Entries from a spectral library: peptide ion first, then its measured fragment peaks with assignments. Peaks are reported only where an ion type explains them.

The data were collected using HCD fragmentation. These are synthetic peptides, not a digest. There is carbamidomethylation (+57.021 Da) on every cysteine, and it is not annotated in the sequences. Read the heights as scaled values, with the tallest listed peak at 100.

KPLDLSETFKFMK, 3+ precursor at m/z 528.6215
120.081 9 Imm-F
129.102 33 y1-H2O
130.087 6 y1-NH3
147.113 14 y1
173.127 3 internal LS-CO
183.150 6 internal PL-CO
201.123 3 internal LS
211.145 5 internal PL
226.154 3 b2
278.152 4 y2
326.171 6 internal PLD
339.237 2 b3
401.220 11 y6^2
425.221 7 y3
439.255 3 internal PLDL
454.263 5 b4
456.737 2 y7-H2O^2
465.741 3 y7^2
485.924 19 y12^3
500.251 2 y8-H2O^2
509.260 4 y8^2
522.619 28 prec-H2O^3
522.948 100 prec-NH3^3
553.317 6 y4
565.801 6 y9^2
567.351 7 b5
623.315 8 y10^2
636.371 4 b6-H2O
637.360 3 b6-NH3
644.848 3 b11-H2O^2
645.348 3 b11-NH3^2
653.857 9 b11^2
654.372 9 b6
655.334 3 internal PLDLSE
679.855 16 y11^2
700.386 10 y5
710.371 2 b12-H2O^2
719.375 18 b12^2
728.382 92 y12^2
766.407 2 b7-NH3
783.424 9 b7
801.435 11 y6
884.477 3 b8
930.485 5 y7
1017.507 7 y8
1031.531 4 b9
1245.614 5 y10
Estimated probability: 99%